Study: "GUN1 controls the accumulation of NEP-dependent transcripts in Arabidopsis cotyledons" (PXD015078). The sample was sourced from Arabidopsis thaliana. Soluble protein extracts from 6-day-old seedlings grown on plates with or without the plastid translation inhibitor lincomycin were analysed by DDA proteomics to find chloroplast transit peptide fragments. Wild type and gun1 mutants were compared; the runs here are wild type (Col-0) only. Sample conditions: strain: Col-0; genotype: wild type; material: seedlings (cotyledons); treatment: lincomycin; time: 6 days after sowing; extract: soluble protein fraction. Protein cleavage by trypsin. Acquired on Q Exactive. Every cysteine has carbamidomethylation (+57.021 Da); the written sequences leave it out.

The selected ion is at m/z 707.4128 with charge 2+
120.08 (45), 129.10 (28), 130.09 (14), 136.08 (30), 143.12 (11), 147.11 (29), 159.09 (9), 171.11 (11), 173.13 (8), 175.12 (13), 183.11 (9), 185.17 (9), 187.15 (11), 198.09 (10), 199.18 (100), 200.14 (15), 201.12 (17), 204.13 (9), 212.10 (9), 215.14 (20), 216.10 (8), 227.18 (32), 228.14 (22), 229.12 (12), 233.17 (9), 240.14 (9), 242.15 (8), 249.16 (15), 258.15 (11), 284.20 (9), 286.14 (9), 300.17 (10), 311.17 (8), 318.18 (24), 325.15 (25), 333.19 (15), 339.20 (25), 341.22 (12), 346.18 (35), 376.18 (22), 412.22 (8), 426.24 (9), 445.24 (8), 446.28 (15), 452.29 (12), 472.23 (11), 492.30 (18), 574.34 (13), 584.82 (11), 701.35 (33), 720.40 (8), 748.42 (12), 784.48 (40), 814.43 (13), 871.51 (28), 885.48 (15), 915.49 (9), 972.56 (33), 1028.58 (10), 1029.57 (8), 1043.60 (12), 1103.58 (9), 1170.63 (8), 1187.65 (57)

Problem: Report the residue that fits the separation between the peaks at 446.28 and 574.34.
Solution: That is a gap of 128.06, so it matches glutamine (Q) (residue mass 128.06).

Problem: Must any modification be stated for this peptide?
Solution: Nope.

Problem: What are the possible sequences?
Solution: LLGSATSPIQIWK, probability 0.99

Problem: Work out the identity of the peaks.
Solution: 129.10 (y1-H2O), 130.09 (y1-NH3), 147.11 (y1), 159.09 (immonium W), 198.09 (internal GSA-H2O), 199.18 (a2), 216.10 (internal GSA), 227.18 (b2), 240.14 (internal LGS-H2O), 258.15 (internal LGS), 284.20 (b3), 286.14 (internal TSP), 333.19 (y2), 339.20 (internal PIQ), 426.24 (internal SPIQ), 446.28 (y3), 574.34 (y4), 784.48 (y6), 871.51 (y7), 972.56 (y8), 1043.60 (y9), 1170.63 (y11-NH3), 1187.65 (y11)